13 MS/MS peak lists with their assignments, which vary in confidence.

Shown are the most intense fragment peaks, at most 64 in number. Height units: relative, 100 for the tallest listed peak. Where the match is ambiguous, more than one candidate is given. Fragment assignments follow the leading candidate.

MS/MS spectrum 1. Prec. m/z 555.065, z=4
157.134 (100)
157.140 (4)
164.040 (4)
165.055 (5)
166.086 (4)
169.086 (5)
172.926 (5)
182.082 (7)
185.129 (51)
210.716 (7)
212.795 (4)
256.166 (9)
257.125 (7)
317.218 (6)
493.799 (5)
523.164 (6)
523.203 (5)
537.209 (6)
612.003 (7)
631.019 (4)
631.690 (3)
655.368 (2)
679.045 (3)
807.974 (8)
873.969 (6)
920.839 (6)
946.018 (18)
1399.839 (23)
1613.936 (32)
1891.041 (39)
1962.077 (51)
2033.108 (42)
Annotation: 157.134 is a2 | 185.129 is b2 | 256.166 is b3 | 257.125 is int(AAGG) | 317.218 is y3 | 631.019 is y17(3+) | 946.018 is y17(2+) | 1399.839 is y12 | 1613.936 is y14 | 1891.041 is y17 | 1962.077 is y18 | 2033.108 is y19
ID: ALAAGGYDVEKNNSRIKLGLK
Match confidence: probable
Modified residues: none
Cleavages seen: 6 of 20
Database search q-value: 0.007
Protein's organism: Homo sapiens

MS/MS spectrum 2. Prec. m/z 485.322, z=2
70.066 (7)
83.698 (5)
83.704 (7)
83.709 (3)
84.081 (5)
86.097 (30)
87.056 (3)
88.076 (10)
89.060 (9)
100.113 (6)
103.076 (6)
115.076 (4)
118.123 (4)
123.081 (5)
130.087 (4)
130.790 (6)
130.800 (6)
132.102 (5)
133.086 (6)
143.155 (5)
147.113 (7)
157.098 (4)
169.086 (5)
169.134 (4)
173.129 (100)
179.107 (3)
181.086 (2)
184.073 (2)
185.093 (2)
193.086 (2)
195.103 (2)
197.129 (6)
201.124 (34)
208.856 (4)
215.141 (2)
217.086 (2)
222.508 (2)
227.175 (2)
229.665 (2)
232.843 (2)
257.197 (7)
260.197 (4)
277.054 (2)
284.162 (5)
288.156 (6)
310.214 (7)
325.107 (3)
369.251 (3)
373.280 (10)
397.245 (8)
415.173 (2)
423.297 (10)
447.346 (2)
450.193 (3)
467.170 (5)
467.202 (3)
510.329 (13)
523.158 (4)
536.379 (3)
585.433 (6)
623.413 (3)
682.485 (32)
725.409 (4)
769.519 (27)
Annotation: 70.066 is imm P | 84.081 is imm K-NH3 | 86.097 is imm L/I | 130.087 is y1-NH3 | 147.113 is y1 | 157.098 is int(SP-CO) | 169.134 is int(PV-CO) | 173.129 is a2 | 185.093 is int(SP) | 197.129 is int(PV) | 201.124 is b2 | 227.175 is int(IL) | 260.197 is y2 | 284.162 is int(SPV) | 288.156 is b3 | 310.214 is int(PVI) | 373.280 is y3 | 397.245 is int(LSPV) | 423.297 is int(PVIL) | 536.379 is int(PVILI) | 585.433 is y5 | 682.485 is y6 | 769.519 is y7
ID: SLSPVILIK
Match confidence: confident
Modified residues: none
Cleavages seen: 6 of 8
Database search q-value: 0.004
Protein's organism: Homo sapiens

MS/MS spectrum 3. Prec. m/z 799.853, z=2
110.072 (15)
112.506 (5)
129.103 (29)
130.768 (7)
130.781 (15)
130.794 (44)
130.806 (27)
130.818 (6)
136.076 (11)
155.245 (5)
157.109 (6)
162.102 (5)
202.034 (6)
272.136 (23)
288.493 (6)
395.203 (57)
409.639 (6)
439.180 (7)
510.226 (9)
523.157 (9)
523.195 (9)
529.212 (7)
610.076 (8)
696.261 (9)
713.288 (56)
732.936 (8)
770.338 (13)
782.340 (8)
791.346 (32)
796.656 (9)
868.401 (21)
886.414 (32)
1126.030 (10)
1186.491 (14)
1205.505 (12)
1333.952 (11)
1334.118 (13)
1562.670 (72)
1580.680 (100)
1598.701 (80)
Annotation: 136.076 is imm Y | 272.136 is b2 | 395.203 is y3 | 510.226 is y4 | 696.261 is b5-NH3 | 713.288 is b5 | 868.401 is y7-H2O | 886.414 is y7 | 1186.491 is b9-H2O | 1598.701 is p
ID: RDYYDRGYDRGY
Match confidence: probable
Modified residues: none
Cleavages seen: 4 of 11
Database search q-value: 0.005
Protein's organism: Homo sapiens

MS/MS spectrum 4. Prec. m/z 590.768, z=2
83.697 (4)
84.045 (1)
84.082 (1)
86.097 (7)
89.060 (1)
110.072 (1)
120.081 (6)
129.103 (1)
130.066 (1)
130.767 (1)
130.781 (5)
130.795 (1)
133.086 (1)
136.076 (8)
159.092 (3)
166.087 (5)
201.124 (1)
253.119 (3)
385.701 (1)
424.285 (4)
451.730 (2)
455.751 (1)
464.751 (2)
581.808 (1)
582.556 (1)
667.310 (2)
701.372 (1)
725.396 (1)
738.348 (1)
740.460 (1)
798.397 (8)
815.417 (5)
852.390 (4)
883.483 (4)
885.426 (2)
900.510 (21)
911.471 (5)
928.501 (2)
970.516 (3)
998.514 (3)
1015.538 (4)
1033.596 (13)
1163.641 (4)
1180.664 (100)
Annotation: 84.045 is imm E-H2O | 86.097 is imm L/I | 110.072 is imm H | 120.081 is imm F | 136.076 is imm Y | 166.087 is y1 | 667.310 is b6 | 738.348 is b7 | 852.390 is b8
ID: HEASELANYF
Match confidence: probable
Modified residues: none
Cleavages seen: 4 of 9
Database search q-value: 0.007
Protein's organism: Homo sapiens

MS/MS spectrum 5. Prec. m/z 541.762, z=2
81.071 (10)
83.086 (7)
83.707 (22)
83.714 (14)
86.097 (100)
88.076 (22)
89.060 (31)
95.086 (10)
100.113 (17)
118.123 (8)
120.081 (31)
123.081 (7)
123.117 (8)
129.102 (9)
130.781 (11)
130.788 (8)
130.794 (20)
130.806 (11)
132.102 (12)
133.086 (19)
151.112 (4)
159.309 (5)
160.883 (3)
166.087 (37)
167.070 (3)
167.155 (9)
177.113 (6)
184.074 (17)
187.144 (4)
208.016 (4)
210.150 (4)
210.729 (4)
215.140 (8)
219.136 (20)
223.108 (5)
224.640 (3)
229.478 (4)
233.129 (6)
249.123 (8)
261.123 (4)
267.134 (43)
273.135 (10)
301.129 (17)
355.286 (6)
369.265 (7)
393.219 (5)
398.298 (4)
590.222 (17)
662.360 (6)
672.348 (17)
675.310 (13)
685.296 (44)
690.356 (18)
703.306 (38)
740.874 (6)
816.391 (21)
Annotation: 86.097 is imm L/I | 120.081 is imm F | 166.087 is y1 | 187.144 is int(LT-CO) | 215.140 is int(LT) | 249.123 is y2-H2O | 267.134 is y2 | 273.135 is a2 | 301.129 is b2 | 590.222 is b5 | 675.310 is a6 | 685.296 is b6-H2O | 703.306 is b6 | 816.391 is b7
ID: HYSDSILTF
Match confidence: confident
Modified residues: none
Cleavages seen: 5 of 8
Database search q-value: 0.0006
Protein's organism: Homo sapiens

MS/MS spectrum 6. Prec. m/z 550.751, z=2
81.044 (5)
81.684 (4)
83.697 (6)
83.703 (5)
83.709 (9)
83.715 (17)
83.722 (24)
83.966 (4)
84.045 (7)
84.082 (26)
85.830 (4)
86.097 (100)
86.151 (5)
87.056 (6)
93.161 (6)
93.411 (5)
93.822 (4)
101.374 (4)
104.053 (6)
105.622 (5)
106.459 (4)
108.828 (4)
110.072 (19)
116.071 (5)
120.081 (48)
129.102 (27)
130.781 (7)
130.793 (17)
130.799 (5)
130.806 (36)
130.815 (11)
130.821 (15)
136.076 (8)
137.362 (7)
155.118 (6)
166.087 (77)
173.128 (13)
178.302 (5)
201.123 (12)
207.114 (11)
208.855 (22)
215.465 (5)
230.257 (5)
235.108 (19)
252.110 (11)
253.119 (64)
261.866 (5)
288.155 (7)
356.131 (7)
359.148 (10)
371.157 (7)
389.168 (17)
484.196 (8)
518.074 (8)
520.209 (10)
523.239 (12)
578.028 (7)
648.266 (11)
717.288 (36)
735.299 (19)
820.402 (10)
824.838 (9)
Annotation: 84.045 is imm Q-NH3 | 86.097 is imm L/I | 87.056 is a1 | 104.053 is imm M | 110.072 is imm H | 120.081 is imm F | 166.087 is y1 | 173.128 is int(SI-CO) | 201.123 is int(SI) | 235.108 is y2-H2O | 252.110 is b2 | 253.119 is y2 | 288.155 is int(SIS) | 359.148 is b6-H2O(2+) | 371.157 is b3-H2O | 389.168 is b3 | 484.196 is int(HMQS) | 520.209 is b4 | 648.266 is b5 | 717.288 is b6-H2O | 735.299 is b6
ID: NHHMQSISF
Match confidence: confident
Modified residues: none
Cleavages seen: 7 of 8
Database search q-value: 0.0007

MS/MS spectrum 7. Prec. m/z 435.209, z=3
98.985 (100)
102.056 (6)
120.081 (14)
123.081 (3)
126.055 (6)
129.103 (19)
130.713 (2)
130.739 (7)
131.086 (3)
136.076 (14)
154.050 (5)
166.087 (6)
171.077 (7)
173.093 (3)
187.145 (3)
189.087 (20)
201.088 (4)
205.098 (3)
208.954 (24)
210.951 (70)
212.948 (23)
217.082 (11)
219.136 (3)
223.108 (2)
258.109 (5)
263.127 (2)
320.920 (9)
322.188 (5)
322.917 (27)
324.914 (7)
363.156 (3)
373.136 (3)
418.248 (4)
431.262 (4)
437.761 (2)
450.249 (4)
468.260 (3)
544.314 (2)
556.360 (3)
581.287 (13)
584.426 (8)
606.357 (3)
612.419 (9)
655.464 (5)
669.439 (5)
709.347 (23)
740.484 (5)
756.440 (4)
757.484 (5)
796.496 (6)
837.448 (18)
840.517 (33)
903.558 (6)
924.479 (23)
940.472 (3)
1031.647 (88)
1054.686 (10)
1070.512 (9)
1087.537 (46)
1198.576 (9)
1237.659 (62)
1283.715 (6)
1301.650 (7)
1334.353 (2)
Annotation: 102.056 is imm E | 120.081 is imm F | 136.076 is imm Y | 166.087 is y1 | 189.087 is a2 | 217.082 is b2 | 322.188 is y2 | 450.249 is y3 | 581.287 is y4 | 709.347 is y5 | 837.448 is y6 | 924.479 is y7 | 1070.512 is y8-NH3 | 1087.537 is y8 | 1198.576 is y9-H2O
ID: SEYSKQMQRF
Match confidence: confident
Modified residues: none
Cleavages seen: 8 of 9
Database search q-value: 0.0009

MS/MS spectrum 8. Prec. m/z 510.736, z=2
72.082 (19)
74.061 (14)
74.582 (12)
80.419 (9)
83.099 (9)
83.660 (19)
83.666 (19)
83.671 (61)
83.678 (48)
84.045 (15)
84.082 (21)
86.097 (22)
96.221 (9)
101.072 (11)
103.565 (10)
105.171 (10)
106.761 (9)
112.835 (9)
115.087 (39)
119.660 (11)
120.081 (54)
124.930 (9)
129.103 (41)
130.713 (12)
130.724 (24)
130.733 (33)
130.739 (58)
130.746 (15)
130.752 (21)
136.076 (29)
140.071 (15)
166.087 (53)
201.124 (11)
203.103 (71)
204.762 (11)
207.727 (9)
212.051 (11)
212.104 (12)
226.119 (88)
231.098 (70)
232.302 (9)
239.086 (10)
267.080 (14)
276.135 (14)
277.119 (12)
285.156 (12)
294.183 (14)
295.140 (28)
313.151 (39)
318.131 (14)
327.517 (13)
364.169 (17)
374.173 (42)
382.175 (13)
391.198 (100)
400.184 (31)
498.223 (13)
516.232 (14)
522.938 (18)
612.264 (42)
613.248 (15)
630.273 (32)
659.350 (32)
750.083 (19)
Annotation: 74.061 is a1 | 84.045 is imm E-H2O | 101.072 is imm Q | 120.081 is imm F | 166.087 is y1 | 203.103 is a2 | 231.098 is b2 | 276.135 is y2-H2O | 277.119 is y2-NH3 | 295.140 is int(PTN-H2O) | 313.151 is int(PTN) | 318.131 is b3 | 374.173 is y3-NH3 | 391.198 is y3 | 400.184 is int(SPTN) | 498.223 is b5-H2O | 516.232 is b5 | 612.264 is b6-H2O | 613.248 is b6-NH3 | 630.273 is b6
ID: TESPTNPQF
Match confidence: confident
Modified residues: none
Cleavages seen: 5 of 8
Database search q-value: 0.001
Protein's organism: Homo sapiens

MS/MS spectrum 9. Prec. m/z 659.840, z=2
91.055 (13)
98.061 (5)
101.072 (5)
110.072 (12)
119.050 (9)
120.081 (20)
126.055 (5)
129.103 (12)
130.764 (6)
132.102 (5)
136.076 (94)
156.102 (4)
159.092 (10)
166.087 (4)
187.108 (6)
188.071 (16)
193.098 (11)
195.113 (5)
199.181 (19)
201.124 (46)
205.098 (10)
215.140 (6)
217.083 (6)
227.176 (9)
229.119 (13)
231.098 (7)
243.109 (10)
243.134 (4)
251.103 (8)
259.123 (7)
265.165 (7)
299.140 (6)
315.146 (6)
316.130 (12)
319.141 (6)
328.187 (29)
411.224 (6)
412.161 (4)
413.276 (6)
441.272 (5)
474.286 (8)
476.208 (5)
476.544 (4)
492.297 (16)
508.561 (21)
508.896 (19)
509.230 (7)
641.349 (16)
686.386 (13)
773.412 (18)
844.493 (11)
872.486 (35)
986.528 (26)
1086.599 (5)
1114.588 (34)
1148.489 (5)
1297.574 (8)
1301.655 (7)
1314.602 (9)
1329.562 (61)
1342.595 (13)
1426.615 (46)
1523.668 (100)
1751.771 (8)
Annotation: 101.072 is imm Q | 159.092 is imm W | 205.098 is y1 | 217.083 is b2 | 315.146 is y2-H2O | 316.130 is y2-NH3 | 686.386 is b6 | 773.412 is b7 | 844.493 is a8 | 872.486 is b8 | 986.528 is b9 | 1086.599 is a10 | 1114.588 is b10
ID: SEIRSISVNQW
Match confidence: confident
Modified residues: none
Cleavages seen: 6 of 10
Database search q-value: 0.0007
Protein's organism: Homo sapiens

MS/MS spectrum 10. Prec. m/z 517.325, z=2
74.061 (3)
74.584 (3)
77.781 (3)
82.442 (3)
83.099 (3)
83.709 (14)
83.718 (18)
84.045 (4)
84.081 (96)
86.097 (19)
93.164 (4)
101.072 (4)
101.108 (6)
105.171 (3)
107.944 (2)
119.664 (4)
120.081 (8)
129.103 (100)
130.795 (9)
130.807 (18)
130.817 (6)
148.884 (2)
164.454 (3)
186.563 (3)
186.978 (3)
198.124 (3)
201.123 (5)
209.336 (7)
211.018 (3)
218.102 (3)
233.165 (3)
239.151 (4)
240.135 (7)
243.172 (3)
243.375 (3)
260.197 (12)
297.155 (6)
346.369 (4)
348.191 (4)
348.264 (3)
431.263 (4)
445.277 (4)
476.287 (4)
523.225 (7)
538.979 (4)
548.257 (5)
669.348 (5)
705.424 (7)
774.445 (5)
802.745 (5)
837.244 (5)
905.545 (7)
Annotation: 84.045 is imm Q-NH3 | 84.081 is imm K-NH3 | 86.097 is imm L/I | 101.072 is imm Q | 101.108 is a1 | 120.081 is imm F | 198.124 is b2-H2O | 243.172 is y2-NH3 | 260.197 is y2 | 445.277 is y4 | 476.287 is b4 | 705.424 is y6 | 774.445 is b7 | 905.545 is y8
ID: KSLFLGQKL
Match confidence: confident
Modified residues: none
Cleavages seen: 5 of 8
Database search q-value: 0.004
Protein's organism: Homo sapiens

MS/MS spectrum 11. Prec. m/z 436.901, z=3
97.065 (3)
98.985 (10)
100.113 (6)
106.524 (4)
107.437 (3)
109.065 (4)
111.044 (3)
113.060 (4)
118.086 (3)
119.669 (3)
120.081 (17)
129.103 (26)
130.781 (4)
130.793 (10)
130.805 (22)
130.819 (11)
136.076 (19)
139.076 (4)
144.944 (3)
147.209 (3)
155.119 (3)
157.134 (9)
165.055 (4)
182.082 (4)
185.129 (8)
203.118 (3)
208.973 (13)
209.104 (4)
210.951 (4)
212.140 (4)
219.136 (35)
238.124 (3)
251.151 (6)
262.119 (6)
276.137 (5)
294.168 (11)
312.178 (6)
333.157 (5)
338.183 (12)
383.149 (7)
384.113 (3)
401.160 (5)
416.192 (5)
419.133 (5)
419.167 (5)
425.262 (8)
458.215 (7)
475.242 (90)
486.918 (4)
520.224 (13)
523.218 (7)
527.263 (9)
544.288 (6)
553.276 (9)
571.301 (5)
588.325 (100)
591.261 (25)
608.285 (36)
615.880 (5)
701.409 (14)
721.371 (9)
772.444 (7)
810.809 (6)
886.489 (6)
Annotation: 120.081 is imm F | 136.076 is imm Y | 157.134 is int(AL-CO) | 182.082 is y1 | 185.129 is int(AL) | 212.140 is b2-CH4SO | 238.124 is y3(2+) | 251.151 is int(IH) | 262.119 is int(FN) | 276.137 is b2 | 294.168 is int(HR) | 333.157 is int(FNA) | 338.183 is y2 | 458.215 is y3-NH3 | 475.242 is y3 | 520.224 is b4-NH3 | 544.288 is b5-CH4SO | 571.301 is y4-NH3 | 588.325 is y4 | 591.261 is b5-NH3 | 608.285 is b5 | 701.409 is y5 | 721.371 is b6 | 772.444 is y6 | 886.489 is y7
ID: KM[+15.9949]FNALIHRY
Match confidence: confident
Modified residues: oxidation on M2
Cleavages seen: 8 of 9
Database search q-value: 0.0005
Protein's organism: Homo sapiens

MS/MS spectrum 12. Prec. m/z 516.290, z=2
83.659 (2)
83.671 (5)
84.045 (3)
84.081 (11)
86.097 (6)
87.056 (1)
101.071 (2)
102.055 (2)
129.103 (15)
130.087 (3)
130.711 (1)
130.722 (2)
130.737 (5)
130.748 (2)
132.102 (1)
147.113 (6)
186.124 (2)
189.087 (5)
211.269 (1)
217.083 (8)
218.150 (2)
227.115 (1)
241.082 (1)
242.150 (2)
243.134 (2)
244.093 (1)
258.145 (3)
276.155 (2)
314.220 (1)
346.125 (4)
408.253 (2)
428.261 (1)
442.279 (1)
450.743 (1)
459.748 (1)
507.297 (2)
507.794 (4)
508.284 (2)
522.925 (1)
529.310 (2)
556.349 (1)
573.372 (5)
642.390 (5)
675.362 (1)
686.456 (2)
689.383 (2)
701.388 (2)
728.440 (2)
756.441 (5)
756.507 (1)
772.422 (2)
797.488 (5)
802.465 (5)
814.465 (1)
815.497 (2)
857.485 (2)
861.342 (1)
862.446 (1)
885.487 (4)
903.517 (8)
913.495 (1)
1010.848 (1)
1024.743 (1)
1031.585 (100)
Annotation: 84.045 is imm E-H2O | 84.081 is imm K-NH3 | 86.097 is imm L/I | 101.071 is imm Q | 102.055 is imm E | 132.102 is y1 | 189.087 is a2 | 217.083 is b2 | 242.150 is y2-H2O | 243.134 is y2-NH3 | 346.125 is b3 | 408.253 is y7(2+) | 450.743 is b8(2+) | 556.349 is y5-NH3 | 573.372 is y5 | 686.456 is y6 | 772.422 is b7 | 797.488 is y7-H2O | 815.497 is y7
ID: SEEIGKKQL
Match confidence: likely
Competing matches: SEELLGKQK - unlikely
Different peptides fit this precursor.

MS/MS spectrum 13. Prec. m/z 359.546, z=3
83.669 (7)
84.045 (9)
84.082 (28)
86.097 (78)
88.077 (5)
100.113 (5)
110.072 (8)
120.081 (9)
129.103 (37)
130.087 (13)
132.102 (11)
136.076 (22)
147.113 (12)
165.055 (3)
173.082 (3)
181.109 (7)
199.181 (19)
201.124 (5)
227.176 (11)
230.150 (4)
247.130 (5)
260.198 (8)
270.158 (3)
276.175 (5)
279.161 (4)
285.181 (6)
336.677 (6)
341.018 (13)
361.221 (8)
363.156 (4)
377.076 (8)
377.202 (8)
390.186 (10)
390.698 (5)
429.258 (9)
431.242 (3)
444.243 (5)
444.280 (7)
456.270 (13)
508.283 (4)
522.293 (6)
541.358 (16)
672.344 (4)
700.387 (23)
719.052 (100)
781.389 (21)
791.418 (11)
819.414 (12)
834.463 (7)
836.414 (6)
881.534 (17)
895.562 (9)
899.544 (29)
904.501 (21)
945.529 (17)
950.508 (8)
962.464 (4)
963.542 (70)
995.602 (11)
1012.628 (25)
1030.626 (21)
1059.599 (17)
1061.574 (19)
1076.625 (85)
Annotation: 84.082 is imm K-NH3 | 86.097 is imm L/I | 132.102 is y1 | 260.198 is y2 | 276.175 is b5-H2O(2+) | 285.181 is b5(2+) | 456.270 is b4 | 508.283 is y4 | 881.534 is b8-CH4SO | 945.529 is b8 | 1076.625 is p
ID: GRNKIM[+15.9949]TKL
Match confidence: probable
Modified residues: oxidation on M6
Cleavages seen: 4 of 8
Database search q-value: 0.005
Protein's organism: Homo sapiens

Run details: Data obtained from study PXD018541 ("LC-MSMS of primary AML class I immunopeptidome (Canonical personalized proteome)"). organism=Homo sapiens. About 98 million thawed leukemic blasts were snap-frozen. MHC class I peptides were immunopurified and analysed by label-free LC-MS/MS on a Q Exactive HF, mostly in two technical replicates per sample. No protease digestion was performed before the peptides were measured. Which instrument? Q Exactive HF.